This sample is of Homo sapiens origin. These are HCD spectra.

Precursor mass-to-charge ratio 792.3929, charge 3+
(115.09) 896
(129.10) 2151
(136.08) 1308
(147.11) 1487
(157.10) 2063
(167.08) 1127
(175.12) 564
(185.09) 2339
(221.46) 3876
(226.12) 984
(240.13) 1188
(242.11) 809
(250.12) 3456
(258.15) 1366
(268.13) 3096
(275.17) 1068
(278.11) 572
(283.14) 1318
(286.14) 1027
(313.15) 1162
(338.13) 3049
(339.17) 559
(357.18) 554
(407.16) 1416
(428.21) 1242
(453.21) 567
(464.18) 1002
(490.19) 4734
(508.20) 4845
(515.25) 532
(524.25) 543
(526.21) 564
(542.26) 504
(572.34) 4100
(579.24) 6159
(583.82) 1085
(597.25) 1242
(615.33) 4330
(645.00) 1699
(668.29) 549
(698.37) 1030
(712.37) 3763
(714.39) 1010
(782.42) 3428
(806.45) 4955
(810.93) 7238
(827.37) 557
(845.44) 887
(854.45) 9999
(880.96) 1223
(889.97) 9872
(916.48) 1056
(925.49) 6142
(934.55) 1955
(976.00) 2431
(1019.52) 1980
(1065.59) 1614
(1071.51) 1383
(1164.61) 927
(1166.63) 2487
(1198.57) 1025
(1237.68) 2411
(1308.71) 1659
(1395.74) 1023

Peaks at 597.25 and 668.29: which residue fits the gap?
The gap equals 71.04 and corresponds to alanine (A), which has a residue mass of 71.04.

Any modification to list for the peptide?
Yes, as follows: cyclisation to pyroglutamate on the N-terminus.

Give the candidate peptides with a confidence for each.
[-17.0265]-QEPSTAASGPASAATMKPHPTVQK, secure

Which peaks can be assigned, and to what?
ion	m/z
y1-18	129.10
y1	147.11
int PS-28	157.10
int PS-18	167.08
int PS	185.09
int GPA	226.12
int SGP	242.11
y2-17	258.15
int PST-18	268.13
y2	275.17
int PST	286.14
int ASGP	313.15
b3	338.13
int PSTA	357.18
b4-18	407.16
int PSTAA	428.21
b5-18	508.20
int PSTAAS	515.25
b5	526.21
y5	572.34
b6-18	579.24
y10(2+)	583.82
b6	597.25
b7	668.29
y13(2+)	698.37
y22(3+)	712.37
y15(2+)	782.42
y7	806.45
y16(2+)	810.93
y17-18(2+)	845.44
y17(2+)	854.45
y18-18(2+)	880.96
y18(2+)	889.97
y19-18(2+)	916.48
y19(2+)	925.49
y8	934.55
y20(2+)	976.00
y21(2+)	1019.52
y9	1065.59
y10	1166.63
y11	1237.68
y12	1308.71
y13	1395.74